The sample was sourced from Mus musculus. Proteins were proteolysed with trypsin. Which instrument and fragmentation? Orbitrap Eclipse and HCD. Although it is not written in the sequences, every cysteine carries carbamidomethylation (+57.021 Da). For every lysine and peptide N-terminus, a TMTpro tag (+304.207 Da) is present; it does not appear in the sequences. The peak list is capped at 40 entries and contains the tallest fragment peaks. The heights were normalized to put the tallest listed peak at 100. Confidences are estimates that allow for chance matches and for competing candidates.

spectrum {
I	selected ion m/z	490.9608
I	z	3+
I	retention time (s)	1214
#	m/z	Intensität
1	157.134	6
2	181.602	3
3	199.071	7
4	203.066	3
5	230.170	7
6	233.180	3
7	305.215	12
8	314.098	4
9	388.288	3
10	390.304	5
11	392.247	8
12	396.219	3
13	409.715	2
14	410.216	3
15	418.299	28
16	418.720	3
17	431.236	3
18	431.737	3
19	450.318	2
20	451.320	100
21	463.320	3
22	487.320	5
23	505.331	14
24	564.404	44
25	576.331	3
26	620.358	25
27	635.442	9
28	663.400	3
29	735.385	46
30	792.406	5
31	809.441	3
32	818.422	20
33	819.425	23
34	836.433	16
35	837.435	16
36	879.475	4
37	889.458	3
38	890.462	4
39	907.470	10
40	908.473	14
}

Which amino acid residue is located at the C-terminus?
K, lysine.

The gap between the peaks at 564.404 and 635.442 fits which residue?
With a residue mass of 71.037, alanine (A) matches the gap of 71.038.

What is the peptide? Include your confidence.
LSDDTALK
Assignment confidence: high

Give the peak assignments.
| m/z | ion |
|---|---|
| 451.320 | y1 |
| 735.385 | b4 |
| 564.404 | y2 |
| 418.299 | b1 |
| 620.358 | b3 |
| 818.422 | b5-H2O |
| 837.435 | b5 13C |
| 836.433 | b5 |
| 505.331 | b2 |
| 305.215 | tag ion |
| 907.470 | b6 |
| 635.442 | y3 |
| 487.320 | b2-H2O |
| 390.304 | a1 |
| 879.475 | a6 |
| 203.066 | internal-SD |
| 889.458 | b6-H2O |

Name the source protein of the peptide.
UV excision repair protein RAD23 homolog B (Rad23b, P54728), residues 53 to 60.

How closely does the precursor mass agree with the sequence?
Computed m/z 490.9602, giving +1.3 ppm error.